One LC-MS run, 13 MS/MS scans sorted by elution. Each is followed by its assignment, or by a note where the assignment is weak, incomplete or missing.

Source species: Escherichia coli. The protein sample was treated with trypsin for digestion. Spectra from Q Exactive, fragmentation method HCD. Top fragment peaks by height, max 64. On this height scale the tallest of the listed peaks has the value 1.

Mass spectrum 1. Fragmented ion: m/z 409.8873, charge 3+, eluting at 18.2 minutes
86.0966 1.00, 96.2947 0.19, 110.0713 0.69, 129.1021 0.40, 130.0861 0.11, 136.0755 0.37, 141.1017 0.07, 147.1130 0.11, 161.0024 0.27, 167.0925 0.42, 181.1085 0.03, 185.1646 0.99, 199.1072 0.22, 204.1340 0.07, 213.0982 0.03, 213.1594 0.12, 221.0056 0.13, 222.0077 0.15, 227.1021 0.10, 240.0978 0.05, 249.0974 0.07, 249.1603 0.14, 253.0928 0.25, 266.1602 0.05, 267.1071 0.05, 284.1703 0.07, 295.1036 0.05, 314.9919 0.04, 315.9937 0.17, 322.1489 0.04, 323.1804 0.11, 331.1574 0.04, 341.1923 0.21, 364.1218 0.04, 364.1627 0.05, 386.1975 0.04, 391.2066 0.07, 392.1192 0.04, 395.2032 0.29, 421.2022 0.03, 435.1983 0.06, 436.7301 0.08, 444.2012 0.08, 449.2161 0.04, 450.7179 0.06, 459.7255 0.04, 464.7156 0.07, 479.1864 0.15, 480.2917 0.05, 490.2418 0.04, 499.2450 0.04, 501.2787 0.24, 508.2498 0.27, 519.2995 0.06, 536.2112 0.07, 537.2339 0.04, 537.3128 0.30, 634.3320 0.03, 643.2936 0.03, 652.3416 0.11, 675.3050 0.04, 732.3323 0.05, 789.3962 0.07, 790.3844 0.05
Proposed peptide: LVPEHDPVH(cam)K (0.75)
Fragment matches:
mz,ion
147.1130,y1 +K
341.1923,y2 +H(cam)
537.3128,y4 +PV
652.3416,y5 +D
789.3962,y6 +H
395.2032,y6²⁺
459.7255,y7²⁺ +E
508.2498,y8²⁺ +P
213.1594,b2 +LV
129.1021,y1-H2O
130.0861,y1-NH3
323.1804,y2-H2O
519.2995,y4-H2O
634.3320,y5-H2O
386.1975,y6-H2O²⁺
450.7179,y7-H2O²⁺
499.2450,y8-H2O²⁺
185.1646,a2
199.1072,int(PE-CO)
227.1021,int(PE)
249.0974,int(EH-H2O)
253.0928,int(HD)
267.1071,int(EH)
364.1627,int(PEH)
391.2066,int(PVH(cam))
449.2161,int(HDPV)
479.1864,int(PEHD)
675.3050,int(PEHDPV)
86.0966,imm L/I
110.0713,imm H

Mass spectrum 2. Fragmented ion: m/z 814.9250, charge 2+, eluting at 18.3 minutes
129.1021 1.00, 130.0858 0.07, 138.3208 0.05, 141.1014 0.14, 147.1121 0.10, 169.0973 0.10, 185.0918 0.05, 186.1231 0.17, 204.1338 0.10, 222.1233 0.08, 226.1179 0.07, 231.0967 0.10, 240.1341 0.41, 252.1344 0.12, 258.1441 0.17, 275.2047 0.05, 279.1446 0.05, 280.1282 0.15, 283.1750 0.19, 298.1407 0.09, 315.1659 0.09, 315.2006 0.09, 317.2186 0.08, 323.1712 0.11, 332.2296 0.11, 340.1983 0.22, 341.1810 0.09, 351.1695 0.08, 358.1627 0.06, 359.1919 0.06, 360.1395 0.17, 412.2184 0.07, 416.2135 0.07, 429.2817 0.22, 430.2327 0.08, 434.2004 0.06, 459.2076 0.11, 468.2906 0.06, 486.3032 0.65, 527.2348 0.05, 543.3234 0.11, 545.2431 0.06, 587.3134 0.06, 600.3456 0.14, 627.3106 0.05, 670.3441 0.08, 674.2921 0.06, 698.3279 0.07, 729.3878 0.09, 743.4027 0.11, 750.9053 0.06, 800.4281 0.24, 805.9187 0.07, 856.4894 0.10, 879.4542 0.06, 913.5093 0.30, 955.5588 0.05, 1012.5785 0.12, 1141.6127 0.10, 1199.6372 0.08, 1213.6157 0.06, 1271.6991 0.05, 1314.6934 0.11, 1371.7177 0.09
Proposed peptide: EKTEEVIAENPGK(cam)K (0.60); else EKTEEVIAE(cam)NPGKK (0.10)
Fragment matches for the first candidate:
mz,ion
147.1121,y1 +K
332.2296,y2 +K(cam)
486.3032,y4 +PG
600.3456,y5 +N
729.3878,y6 +E
800.4281,y7 +A
913.5093,y8 +I
1012.5785,y9 +V
1141.6127,y10 +E
1371.7177,y12 +TE
258.1441,b2 +EK
359.1919,b3 +T
129.1021,y1-H2O
130.0858,y1-NH3
315.2006,y2-NH3
468.2906,y4-H2O
240.1341,b2-H2O
341.1810,b3-H2O
698.3279,b6-H2O
805.9187,precursor-H2O²⁺
340.1983,int(PGK(cam))
358.1627,int(EEV)
360.1395,int(TEE)
459.2076,int(TEEV)

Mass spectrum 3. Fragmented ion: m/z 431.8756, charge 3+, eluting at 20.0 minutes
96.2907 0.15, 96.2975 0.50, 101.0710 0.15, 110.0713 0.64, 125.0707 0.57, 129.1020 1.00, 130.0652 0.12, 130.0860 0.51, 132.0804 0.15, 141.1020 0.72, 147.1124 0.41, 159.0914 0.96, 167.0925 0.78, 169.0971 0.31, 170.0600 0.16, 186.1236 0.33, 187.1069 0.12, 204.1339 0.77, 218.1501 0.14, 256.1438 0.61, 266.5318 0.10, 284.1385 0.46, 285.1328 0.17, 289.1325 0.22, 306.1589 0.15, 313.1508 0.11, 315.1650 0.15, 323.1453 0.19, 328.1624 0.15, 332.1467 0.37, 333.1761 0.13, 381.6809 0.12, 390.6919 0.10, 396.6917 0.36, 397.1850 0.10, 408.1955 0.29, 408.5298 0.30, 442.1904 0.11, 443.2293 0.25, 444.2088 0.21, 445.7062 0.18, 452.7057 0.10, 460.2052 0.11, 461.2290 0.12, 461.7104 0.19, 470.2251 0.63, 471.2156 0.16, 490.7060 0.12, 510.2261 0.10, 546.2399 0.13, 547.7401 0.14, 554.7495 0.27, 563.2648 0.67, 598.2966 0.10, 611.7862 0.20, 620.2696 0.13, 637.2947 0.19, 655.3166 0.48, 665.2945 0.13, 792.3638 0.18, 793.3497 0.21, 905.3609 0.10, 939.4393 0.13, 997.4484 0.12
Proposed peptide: APWFHH(cam)QEGK (0.75)
Fragment matches:
mz,ion
147.1124,y1 +K
204.1339,y2 +G
333.1761,y3 +E
167.0925,y3²⁺
461.2290,y4 +Q
655.3166,y5 +H(cam)
328.1624,y5²⁺
792.3638,y6 +H
396.6917,y6²⁺
939.4393,y7 +F
470.2251,y7²⁺
563.2648,y8²⁺ +W
611.7862,y9²⁺ +P
169.0971,b2 +AP
129.1020,y1-H2O
130.0860,y1-NH3
186.1236,y2-H2O
187.1069,y2-NH3
315.1650,y3-H2O
443.2293,y4-H2O
444.2088,y4-NH3
637.2947,y5-H2O
461.7104,y7-NH3²⁺
554.7495,y8-NH3²⁺
408.1955,b6-H2O²⁺
141.1020,a2
256.1438,int(PW-CO)
284.1385,int(PW)
285.1328,int(FH)
323.1453,int(H(cam)Q)
332.1467,int(HH(cam))
460.2052,int(HH(cam)Q)
471.2156,int(WFH)
665.2945,int(WFHH(cam))
101.0710,imm Q
110.0713,imm H
159.0914,imm W

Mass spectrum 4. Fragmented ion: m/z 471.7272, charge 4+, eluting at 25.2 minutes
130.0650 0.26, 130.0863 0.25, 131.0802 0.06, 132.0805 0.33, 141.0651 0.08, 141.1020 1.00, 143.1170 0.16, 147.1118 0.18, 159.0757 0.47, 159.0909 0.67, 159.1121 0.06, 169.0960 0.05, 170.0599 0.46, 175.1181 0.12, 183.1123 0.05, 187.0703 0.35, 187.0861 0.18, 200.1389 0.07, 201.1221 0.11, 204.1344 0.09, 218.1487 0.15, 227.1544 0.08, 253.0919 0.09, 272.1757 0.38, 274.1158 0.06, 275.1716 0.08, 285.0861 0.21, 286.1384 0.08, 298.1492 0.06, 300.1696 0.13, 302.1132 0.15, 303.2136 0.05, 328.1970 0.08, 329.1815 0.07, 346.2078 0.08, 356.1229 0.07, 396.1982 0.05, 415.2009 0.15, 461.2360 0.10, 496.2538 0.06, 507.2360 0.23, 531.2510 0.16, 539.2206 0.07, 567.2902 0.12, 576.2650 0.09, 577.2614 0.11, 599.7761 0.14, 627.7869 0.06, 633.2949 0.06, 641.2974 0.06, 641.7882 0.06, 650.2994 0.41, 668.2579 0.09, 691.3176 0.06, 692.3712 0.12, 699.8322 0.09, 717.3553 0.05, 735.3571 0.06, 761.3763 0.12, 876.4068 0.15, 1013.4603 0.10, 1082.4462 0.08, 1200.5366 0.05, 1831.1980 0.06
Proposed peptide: LWDAVTGQHDK(cam)DDQAK (0.60); else LWDAVTGQHDKD(cam)DQAK (0.10)
Fragment matches for the first candidate:
mz,ion
147.1118,y1 +K
218.1487,y2 +A
346.2078,y3 +Q
461.2360,y4 +D
576.2650,y5 +D
761.3763,y6 +K(cam)
876.4068,y7 +D
1013.4603,y8 +H
507.2360,y8²⁺
599.7761,y10²⁺ +GQ
650.2994,y11²⁺ +T
699.8322,y12²⁺ +V
735.3571,y13²⁺ +A
300.1696,b2 +LW
415.2009,b3 +D
130.0863,y1-NH3
200.1389,y2-H2O
201.1221,y2-NH3
328.1970,y3-H2O
329.1815,y3-NH3
641.2974,y11-H2O²⁺
641.7882,y11-NH3²⁺
691.3176,y12-NH3²⁺
567.2902,b5-H2O
272.1757,a2
131.0802,int(TG-CO)
141.0651,int(TG-H2O)
159.0757,int(TG)
187.0703,int(DA)
253.0919,int(HD)
286.1384,int(DAV)
302.1132,int(WD)
159.0909,imm W

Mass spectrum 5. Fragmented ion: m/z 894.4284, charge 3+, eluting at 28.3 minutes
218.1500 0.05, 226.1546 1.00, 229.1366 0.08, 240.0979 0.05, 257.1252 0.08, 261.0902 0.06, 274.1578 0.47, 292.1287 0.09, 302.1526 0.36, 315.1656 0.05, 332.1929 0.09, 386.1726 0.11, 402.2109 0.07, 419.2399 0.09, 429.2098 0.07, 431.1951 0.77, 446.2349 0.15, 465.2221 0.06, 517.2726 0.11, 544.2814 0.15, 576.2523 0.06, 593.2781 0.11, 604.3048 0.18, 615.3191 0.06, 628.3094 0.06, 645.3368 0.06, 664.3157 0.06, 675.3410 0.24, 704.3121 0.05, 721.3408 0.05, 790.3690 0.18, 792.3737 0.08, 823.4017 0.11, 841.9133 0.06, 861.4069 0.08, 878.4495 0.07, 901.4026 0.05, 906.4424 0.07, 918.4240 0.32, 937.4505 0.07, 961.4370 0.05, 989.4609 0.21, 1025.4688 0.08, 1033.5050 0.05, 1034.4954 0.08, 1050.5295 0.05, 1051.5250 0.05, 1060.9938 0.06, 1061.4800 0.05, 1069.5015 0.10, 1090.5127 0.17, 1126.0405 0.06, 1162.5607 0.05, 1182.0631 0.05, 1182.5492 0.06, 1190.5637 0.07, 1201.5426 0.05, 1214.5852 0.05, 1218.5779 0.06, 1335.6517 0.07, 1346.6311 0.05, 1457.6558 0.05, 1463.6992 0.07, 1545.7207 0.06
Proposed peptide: (cam)-LMEIAQQQHAQQQTAGADASANNAK (0.70)
Fragment matches:
mz,ion
218.1500,y2 +AK
332.1929,y3 +N
446.2349,y4 +N
517.2726,y5 +A
604.3048,y6 +S
675.3410,y7 +A
790.3690,y8 +D
861.4069,y9 +A
918.4240,y10 +G
989.4609,y11 +A
1090.5127,y12 +T
1218.5779,y13 +Q
1346.6311,y14 +Q
1545.7207,y16 +AQ
1069.5015,y21²⁺
1126.0405,y22²⁺ +I
1190.5637,y23²⁺ +E
302.1526,b2 +(cam)-LM
431.1951,b3 +E
544.2814,b4 +I
615.3191,b5 +A
1335.6517,b11
1463.6992,b12 +Q
315.1656,y3-NH3
429.2098,y4-NH3
901.4026,y10-NH3
1201.5426,y13-NH3
1457.6558,y15-NH3
961.4370,y19-NH3²⁺
1025.4688,y20-NH3²⁺
1060.9938,y21-NH3²⁺
1182.0631,y23-NH3²⁺
937.4505,b17-H2O²⁺
274.1578,a2
257.1252,int(QQ)
261.0902,int(ME)
465.2221,int(QQHA)

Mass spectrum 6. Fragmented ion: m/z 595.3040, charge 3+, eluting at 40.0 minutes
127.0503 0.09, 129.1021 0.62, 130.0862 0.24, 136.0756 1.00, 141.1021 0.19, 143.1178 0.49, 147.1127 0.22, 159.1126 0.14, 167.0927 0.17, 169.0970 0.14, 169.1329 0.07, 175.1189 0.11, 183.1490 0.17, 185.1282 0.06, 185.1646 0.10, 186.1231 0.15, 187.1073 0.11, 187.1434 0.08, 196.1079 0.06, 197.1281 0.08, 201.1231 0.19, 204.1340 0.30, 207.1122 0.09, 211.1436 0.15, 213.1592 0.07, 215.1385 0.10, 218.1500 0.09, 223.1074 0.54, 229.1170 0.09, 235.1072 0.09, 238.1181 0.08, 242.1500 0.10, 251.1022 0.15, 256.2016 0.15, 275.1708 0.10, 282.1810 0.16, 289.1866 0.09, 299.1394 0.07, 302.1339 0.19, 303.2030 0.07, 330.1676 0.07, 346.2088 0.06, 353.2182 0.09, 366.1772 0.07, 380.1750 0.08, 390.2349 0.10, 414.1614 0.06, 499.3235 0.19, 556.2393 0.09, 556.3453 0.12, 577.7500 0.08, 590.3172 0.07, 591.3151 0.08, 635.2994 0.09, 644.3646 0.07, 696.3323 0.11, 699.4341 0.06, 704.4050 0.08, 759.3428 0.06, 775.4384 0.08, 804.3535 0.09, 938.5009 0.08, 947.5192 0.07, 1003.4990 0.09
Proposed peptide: DK(glut)TYHYYSLPLAAK (0.35)
Fragment matches:
mz,ion
147.1127,y1 +K
218.1500,y2 +A
289.1866,y3 +A
499.3235,y5 +PL
699.4341,y7 +SL
129.1021,y1-H2O
130.0862,y1-NH3
201.1231,y2-NH3
330.1676,a2
282.1810,int(PLA)
353.2182,int(PLAA)
136.0756,imm Y

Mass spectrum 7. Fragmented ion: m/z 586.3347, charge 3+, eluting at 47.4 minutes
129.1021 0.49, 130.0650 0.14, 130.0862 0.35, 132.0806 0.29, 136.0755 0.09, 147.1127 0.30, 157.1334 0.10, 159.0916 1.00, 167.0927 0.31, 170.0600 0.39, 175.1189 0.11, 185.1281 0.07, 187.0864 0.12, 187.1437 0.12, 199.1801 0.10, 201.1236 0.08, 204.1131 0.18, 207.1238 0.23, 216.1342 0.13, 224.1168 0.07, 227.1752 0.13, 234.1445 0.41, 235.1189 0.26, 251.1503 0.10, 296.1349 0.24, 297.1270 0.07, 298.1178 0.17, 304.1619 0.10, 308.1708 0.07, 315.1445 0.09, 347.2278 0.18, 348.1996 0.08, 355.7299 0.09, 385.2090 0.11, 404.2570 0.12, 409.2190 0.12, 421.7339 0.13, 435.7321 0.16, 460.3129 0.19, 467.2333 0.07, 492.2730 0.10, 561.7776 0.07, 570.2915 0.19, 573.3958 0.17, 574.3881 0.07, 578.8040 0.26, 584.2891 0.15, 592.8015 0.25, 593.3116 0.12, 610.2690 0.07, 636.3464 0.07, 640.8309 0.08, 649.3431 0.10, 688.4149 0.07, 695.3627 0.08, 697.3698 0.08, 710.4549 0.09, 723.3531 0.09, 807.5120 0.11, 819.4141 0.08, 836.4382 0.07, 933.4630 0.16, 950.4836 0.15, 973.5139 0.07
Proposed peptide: WQTH(cam)LINPHIILSK (0.75)
Fragment matches:
mz,ion
147.1127,y1 +K
234.1445,y2 +S
347.2278,y3 +L
460.3129,y4 +I
573.3958,y5 +I
710.4549,y6 +H
355.7299,y6²⁺
807.5120,y7 +P
404.2570,y7²⁺
315.1445,b2 +WQ
610.2690,b4 +TH(cam)
723.3531,b5 +L
836.4382,b6 +I
950.4836,b7 +N
592.8015,b9²⁺ +PH
649.3431,b10²⁺ +I
129.1021,y1-H2O
130.0862,y1-NH3
216.1342,y2-H2O
298.1178,b2-NH3
297.1270,b4-NH3²⁺
819.4141,b6-NH3
933.4630,b7-NH3
467.2333,b7-NH3²⁺
584.2891,b9-NH3²⁺
640.8309,b10-NH3²⁺
697.3698,b11-NH3²⁺
695.3627,a5
199.1801,int(LI-CO)
201.1236,int(LS)
207.1238,int(PH-CO)
227.1752,int(LI)
235.1189,int(PH)
251.1503,int(HI)
296.1349,int(TH(cam))
308.1708,int(H(cam)L)
348.1996,int(PHI)
409.2190,int(TH(cam)L)
159.0916,imm W

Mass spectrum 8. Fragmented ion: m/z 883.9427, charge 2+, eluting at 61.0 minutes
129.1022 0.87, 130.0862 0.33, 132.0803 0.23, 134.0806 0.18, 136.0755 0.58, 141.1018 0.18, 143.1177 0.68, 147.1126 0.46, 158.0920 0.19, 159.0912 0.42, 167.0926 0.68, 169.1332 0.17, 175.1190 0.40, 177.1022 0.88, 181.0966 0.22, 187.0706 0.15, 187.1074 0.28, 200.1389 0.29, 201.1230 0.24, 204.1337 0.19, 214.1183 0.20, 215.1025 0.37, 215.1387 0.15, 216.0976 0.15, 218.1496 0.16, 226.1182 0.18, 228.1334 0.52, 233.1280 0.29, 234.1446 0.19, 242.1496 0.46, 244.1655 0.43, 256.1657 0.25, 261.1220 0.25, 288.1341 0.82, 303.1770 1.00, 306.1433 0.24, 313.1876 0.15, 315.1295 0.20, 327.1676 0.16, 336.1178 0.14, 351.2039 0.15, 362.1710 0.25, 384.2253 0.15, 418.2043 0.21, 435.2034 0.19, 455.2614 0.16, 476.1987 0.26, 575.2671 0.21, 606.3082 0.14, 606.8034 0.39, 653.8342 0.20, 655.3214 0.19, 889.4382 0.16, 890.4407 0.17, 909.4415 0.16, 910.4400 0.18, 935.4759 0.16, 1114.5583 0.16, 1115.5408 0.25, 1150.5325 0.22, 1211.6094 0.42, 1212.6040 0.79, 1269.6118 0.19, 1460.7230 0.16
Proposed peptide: DVFVH(cam)FSAIQTNGFK (0.40)
Fragment matches:
mz,ion
147.1126,y1 +K
351.2039,y3 +GF
653.8342,y11²⁺
215.1025,b2 +DV
362.1710,b3 +F
655.3214,b5 +VH(cam)
129.1022,y1-H2O
130.0862,y1-NH3
187.1074,a2

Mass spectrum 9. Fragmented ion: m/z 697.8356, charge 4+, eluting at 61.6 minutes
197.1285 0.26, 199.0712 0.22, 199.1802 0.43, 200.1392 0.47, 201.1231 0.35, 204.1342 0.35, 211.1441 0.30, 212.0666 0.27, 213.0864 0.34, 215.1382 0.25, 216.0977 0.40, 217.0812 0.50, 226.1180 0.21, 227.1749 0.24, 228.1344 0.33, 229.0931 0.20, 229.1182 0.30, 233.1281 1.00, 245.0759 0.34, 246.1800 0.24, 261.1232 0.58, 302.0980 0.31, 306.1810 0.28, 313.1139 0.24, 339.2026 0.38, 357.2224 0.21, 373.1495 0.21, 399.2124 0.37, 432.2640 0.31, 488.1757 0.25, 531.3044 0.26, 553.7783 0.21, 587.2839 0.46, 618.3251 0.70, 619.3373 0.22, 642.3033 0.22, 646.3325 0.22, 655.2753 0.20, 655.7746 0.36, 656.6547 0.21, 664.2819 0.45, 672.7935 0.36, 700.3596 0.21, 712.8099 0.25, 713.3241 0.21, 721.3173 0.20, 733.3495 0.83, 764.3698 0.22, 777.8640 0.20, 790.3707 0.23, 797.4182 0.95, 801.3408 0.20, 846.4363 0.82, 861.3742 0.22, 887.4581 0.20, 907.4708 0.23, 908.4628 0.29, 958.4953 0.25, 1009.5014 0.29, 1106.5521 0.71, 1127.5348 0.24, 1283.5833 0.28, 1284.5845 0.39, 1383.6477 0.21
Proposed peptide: NNDTVH(cam)DFTKDPIQPYIDGEWVK (0.45); else NNDTVHDFTK(cam)DPIQPYIDGEWVK (0.10); else NNDTVHD(cam)FTKDPIQPYIDGEWVK (0.05); else NND(cam)TVHDFTKDPIQPYIDGEWVK (0.05)
Fragment matches for the first candidate:
mz,ion
246.1800,y2 +VK
432.2640,y3 +W
618.3251,y5 +GE
733.3495,y6 +D
846.4363,y7 +I
1009.5014,y8 +Y
1106.5521,y9 +P
553.7783,y9²⁺
229.0931,b2 +NN
672.7935,b11²⁺
721.3173,b12²⁺ +P
777.8640,b13²⁺ +I
212.0666,b2-NH3
664.2819,b11-NH3²⁺
712.8099,b12-NH3²⁺
302.0980,int(DGE)
339.2026,int(PIQ)
373.1495,int(GEW)
488.1757,int(DGEW)

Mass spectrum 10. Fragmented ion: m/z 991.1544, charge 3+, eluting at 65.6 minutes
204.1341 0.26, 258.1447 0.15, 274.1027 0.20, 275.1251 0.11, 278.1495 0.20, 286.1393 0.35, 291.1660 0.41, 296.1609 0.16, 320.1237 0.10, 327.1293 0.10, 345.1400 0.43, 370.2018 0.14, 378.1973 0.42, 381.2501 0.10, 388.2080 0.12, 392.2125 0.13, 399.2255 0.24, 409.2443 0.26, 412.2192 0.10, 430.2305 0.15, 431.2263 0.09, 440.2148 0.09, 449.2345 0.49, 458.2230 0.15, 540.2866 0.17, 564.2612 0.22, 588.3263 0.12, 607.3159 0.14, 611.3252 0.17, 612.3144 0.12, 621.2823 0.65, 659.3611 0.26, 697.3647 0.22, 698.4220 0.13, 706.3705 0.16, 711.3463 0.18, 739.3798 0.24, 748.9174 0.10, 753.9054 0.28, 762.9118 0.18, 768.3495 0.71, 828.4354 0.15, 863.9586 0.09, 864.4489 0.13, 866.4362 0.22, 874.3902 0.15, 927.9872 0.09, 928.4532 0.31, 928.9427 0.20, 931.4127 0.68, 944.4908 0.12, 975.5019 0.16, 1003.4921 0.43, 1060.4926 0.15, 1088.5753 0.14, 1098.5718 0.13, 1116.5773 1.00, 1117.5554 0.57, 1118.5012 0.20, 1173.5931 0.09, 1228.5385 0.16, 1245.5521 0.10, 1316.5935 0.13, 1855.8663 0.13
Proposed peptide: no reliable match

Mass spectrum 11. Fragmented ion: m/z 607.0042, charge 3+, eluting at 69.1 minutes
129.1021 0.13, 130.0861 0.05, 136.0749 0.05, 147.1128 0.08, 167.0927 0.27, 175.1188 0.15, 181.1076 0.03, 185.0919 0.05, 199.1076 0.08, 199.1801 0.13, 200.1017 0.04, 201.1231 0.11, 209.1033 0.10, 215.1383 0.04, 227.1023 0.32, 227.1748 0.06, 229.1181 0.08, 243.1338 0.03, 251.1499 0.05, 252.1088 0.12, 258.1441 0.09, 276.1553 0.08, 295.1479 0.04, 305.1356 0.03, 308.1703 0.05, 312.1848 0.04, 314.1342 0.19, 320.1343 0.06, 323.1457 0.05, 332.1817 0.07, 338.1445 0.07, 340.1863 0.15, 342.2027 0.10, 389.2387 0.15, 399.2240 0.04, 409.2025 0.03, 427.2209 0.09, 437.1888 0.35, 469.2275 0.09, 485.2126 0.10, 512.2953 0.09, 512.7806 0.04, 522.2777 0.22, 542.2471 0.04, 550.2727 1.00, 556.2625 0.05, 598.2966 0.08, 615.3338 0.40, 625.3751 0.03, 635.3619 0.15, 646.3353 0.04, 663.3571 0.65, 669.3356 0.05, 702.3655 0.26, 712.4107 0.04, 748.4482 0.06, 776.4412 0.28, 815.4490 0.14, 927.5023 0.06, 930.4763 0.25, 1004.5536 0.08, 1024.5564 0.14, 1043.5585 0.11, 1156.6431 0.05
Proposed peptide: (cam)-HGANLILLDISPEIEK (0.55); else H(cam)GANLILLDISPEIEK (0.20)
Fragment matches for the first candidate:
mz,ion
147.1128,y1 +K
276.1553,y2 +E
389.2387,y3 +I
615.3338,y5 +PE
308.1703,y5²⁺
702.3655,y6 +S
815.4490,y7 +I
930.4763,y8 +D
1043.5585,y9 +L
1156.6431,y10 +L
635.3619,y11²⁺ +I
252.1088,b2 +(cam)-HG
323.1457,b3 +A
437.1888,b4 +N
550.2727,b5 +L
663.3571,b6 +I
332.1817,b6²⁺
776.4412,b7 +L
1004.5536,b9 +LD
129.1021,y1-H2O
130.0861,y1-NH3
258.1441,y2-H2O
399.2240,y7-H2O²⁺
305.1356,b3-H2O
646.3353,b6-NH3
167.0927,a1
295.1479,a3
522.2777,a5
748.4482,a7
185.0919,int(SP)
199.1076,int(PE-CO)
199.1801,int(LI-CO)
201.1231,int(IS)
215.1383,int(EI-CO)
227.1023,int(PE)
227.1748,int(LI)
229.1181,int(LD)
243.1338,int(EI)
314.1342,int(SPE)
340.1863,int(PEI)
342.2027,int(LLD)
427.2209,int(ISPE)
469.2275,int(PEIE)

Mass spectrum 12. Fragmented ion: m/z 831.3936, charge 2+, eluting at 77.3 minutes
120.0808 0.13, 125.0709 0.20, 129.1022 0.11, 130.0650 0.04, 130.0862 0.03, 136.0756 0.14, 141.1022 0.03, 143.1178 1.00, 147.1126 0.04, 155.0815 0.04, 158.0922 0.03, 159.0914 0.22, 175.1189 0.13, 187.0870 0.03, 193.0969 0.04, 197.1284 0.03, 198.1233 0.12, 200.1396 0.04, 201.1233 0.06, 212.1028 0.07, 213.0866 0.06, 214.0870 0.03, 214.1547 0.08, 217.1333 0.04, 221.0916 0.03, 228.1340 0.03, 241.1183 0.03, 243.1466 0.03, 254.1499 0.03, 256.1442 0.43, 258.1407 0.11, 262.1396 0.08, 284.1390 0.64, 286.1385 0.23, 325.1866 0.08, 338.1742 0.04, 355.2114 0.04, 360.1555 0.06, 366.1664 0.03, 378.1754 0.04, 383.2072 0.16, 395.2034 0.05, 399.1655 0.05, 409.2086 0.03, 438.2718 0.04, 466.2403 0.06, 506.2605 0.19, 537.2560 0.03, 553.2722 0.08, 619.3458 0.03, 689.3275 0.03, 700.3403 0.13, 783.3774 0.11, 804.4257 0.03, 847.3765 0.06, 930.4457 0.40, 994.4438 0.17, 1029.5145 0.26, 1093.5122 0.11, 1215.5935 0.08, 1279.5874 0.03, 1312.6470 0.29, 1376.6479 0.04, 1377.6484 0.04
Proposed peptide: (cam)-LDPWVFM(ox)FSAGYR (0.65); else LD(cam)PWVFM(ox)FSAGYR (0.05)
Fragment matches for the first candidate:
mz,ion
175.1189,y1 +R
395.2034,y3 +GY
466.2403,y4 +A
553.2722,y5 +S
700.3403,y6 +F
847.3765,y7 +M(ox)
994.4438,y8 +F
1093.5122,y9 +V
1279.5874,y10 +W
1376.6479,y11 +P
286.1385,b2 +(cam)-LD
158.0922,y1-NH3
378.1754,y3-NH3
783.3774,y7-CH4SO
930.4457,y8-CH4SO
1029.5145,y9-CH4SO
1215.5935,y10-CH4SO
1312.6470,y11-CH4SO
143.1178,a1
383.2072,int(PWV)
399.1655,int(DPW)
120.0808,imm F
136.0756,imm Y
159.0914,imm W
1377.6484,y11 M+1

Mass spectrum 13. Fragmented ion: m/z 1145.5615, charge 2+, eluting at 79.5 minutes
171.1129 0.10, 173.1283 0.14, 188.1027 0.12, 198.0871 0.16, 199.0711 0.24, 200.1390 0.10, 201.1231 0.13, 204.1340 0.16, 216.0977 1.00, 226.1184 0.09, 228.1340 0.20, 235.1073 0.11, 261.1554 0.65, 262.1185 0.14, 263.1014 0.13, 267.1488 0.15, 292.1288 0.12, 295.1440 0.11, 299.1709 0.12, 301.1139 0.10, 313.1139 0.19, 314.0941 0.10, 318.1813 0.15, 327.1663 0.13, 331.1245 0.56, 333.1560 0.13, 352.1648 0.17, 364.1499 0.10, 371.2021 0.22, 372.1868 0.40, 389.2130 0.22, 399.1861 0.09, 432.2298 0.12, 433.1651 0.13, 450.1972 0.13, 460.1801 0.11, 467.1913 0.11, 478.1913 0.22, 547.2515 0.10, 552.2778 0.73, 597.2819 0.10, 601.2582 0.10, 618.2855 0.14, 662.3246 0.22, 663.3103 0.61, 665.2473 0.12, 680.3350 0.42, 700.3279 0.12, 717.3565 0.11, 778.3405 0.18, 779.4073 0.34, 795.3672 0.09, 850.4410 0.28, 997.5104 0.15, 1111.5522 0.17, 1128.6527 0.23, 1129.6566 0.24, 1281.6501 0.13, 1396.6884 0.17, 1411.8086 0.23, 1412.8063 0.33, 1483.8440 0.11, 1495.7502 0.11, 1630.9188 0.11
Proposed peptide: unassigned